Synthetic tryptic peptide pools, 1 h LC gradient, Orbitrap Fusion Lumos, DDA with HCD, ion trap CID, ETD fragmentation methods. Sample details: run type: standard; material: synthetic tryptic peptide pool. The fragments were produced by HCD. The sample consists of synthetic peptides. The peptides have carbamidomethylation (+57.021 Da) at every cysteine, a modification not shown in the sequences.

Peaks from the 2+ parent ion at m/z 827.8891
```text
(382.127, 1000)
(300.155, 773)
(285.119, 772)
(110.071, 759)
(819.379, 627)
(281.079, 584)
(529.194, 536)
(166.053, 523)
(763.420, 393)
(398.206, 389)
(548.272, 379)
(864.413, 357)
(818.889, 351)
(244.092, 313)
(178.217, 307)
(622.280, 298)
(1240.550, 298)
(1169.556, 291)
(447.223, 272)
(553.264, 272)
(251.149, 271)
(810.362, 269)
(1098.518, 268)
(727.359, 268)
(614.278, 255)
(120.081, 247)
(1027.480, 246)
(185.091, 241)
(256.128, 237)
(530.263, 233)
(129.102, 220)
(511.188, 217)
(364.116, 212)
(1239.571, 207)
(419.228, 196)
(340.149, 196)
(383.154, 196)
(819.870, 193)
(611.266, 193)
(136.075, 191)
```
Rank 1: QDLEAAYHITDIHE
Confidence: high
Alternatives: n/a
Chemical formula: C72H107N19O26
Monoisotopic mass: 1653.7635 Da
Explained intensity: 46%
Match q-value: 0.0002
Measured neutral mass: 1653.764 Da
Specificity: one end was not made by the enzyme
Assigned peaks: y2 285.119; Imm-H 110.071; precursor-NH3 2+ 819.379; y3 398.206; y7 864.413; precursor-H2O 2+ 818.889; b2 244.092; b11-NH3 1240.550; y10 1169.556; int. HI 251.149; y9 1098.518; y6 727.359; y5 614.278; y8 1027.480; b11-H2O 1239.571; b3-NH3 340.149; precursor-NH3 2+ iso1 819.870; b6-NH3 611.266; Imm-Y 136.075